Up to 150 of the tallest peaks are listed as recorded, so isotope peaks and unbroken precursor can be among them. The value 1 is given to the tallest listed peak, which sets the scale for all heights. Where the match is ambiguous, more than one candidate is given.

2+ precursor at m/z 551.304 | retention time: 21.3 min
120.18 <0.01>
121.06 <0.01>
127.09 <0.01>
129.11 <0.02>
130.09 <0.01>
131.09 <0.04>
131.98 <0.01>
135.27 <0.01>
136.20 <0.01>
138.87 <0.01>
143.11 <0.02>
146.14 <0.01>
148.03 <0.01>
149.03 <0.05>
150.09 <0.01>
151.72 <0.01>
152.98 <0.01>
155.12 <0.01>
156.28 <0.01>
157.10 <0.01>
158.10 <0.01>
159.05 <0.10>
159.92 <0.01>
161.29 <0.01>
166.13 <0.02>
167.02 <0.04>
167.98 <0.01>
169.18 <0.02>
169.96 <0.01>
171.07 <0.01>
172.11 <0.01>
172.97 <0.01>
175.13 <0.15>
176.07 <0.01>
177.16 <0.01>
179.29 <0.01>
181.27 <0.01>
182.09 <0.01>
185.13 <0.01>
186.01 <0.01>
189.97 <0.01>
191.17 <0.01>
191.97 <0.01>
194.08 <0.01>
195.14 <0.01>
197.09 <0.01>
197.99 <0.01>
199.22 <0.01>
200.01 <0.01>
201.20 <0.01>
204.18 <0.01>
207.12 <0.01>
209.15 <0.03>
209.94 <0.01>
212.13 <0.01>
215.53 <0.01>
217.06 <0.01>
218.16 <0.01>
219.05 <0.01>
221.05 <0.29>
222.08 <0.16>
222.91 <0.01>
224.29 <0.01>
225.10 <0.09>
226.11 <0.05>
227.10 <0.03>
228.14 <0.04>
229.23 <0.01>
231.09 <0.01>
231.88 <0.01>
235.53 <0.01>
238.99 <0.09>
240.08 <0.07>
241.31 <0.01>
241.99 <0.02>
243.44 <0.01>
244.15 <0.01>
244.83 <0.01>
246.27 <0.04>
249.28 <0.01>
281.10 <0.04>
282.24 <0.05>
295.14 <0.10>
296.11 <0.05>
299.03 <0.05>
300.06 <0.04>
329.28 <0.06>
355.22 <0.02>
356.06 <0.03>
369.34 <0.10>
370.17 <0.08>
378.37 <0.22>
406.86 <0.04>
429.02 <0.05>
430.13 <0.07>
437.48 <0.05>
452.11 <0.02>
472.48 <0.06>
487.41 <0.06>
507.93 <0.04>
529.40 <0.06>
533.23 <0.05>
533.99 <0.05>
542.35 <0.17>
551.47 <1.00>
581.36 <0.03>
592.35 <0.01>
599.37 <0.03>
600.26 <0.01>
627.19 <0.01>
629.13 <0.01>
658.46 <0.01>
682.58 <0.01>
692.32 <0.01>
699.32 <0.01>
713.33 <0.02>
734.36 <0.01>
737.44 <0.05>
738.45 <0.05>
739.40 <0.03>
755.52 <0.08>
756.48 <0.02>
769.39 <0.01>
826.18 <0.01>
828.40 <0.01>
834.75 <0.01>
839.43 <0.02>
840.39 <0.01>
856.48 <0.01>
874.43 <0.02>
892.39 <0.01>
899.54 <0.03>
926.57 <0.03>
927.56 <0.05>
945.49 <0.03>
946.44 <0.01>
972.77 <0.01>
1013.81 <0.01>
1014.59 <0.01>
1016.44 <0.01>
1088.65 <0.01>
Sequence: SASTPVEVRR (confident)
PTMs: none
Elemental formula: C45H80N16O16
Cleavages seen: 7 of 9
Source protein: Octanoyltransferase (lipB, A0R074)
Measured neutral mass: 1100.593 Da
Order taken from the database: V6-E7, V8-R9
Peak labels:
y6++	378.37
parent-H2O++	542.35
y1	175.13
b2	159.05
y6	755.52
y3	430.13
b4-H2O	329.28
y8++	472.48
b9	927.56
y6-NH3	738.45
y6-H2O	737.44
y7++	429.02
y9++	507.93
a2	131.09
b3-H2O	228.14
b3	246.27
y8-NH3	926.57
y6 isotope	756.48
y7-NH3	839.43
y5	658.46
y7-NH3 isotope	840.39
y7	856.48
a3	218.16

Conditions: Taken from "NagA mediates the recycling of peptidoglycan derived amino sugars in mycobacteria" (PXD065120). The material is from Mycolicibacterium smegmatis. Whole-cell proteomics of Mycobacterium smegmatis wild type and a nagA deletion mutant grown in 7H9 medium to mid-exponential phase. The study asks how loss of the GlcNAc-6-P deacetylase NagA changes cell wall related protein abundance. Sample conditions: material: whole cells; medium: Middlebrook 7H9; time: mid-exponential phase (OD600 0.8); genotype: wild type. Proteins were subjected to digestion with trypsin. Spectra from Orbitrap Fusion. Fragment tolerance: 0.5 m/z.